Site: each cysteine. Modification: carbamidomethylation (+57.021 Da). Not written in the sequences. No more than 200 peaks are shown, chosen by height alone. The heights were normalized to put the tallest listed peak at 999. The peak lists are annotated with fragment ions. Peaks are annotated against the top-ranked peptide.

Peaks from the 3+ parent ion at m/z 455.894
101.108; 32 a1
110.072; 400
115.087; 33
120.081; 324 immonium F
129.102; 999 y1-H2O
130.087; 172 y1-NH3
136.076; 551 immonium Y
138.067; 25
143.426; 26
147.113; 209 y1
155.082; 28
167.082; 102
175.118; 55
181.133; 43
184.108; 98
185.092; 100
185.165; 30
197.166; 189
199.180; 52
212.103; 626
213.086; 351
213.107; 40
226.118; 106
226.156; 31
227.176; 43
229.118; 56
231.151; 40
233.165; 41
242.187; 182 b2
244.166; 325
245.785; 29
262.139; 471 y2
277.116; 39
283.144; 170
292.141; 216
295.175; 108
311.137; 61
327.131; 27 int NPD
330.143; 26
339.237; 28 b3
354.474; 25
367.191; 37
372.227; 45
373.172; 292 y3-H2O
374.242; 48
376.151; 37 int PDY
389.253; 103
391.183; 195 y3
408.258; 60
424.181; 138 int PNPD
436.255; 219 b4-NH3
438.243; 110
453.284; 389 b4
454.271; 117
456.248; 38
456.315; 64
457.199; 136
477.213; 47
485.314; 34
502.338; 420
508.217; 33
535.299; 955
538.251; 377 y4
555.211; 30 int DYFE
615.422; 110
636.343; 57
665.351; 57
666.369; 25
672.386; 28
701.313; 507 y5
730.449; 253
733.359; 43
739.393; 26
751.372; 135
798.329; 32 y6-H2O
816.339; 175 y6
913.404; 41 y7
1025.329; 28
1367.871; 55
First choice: KIPNPDYFEDK
Match probability: 99%
Modified residues: none; Formula: C63H92N14O20; Explained intensity: 45%; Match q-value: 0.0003; Species: Sordaria macrospora; Precursor neutral mass: 1364.660 Da; Stretches of unproven order: K1-I2

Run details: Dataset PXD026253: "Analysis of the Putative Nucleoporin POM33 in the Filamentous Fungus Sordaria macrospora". Sample origin: Sordaria macrospora. The study asks which proteins interact with the putative nucleoporin POM33 in Sordaria macrospora, and whether it anchors the STRIPAK complex. TagRFP-T pulldowns from a POM33-TagRFP-T complemented deletion strain were compared with a free TagRFP-T control strain, with three biological replicates in two independent experiments, followed by label-free quantification. The sample: material: mycelium; medium: biomalt maize medium (BMM), liquid; time: 3 days growth; extract: anti-TagRFP-T pulldown, in-gel tryptic digest. The proteins underwent trypsin digestion. Measurements were performed with Q Exactive HF as the instrument. Where isotope peaks gave a fragment's charge, it was converted to its singly charged m/z.